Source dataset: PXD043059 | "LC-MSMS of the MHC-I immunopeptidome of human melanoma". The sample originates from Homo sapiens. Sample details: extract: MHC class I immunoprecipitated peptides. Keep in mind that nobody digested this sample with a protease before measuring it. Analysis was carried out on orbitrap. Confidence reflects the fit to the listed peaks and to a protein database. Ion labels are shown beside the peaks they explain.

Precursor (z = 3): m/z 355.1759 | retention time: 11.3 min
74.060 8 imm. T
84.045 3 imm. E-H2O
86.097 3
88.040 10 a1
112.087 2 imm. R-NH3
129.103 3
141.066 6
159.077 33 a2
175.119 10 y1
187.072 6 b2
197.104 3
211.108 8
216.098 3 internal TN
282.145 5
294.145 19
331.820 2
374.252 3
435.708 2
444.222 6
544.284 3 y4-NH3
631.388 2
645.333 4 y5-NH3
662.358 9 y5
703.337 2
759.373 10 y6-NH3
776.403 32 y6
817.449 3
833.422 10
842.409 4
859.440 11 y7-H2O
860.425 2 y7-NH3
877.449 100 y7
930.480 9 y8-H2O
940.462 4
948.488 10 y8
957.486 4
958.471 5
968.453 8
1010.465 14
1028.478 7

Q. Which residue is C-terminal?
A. Arginine, R.

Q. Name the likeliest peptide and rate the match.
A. DATNTTRER
Estimated probability: 99%
Could also be: none found

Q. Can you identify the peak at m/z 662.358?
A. The ion observed at m/z 662.358 is y5. It represents the last 5 residues (TTRER), charge 1+.

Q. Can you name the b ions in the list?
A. b2.

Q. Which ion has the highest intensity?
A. The signal at m/z 877.449 is annotated y7: the last 7 residues (TNTTRER), charge 1+.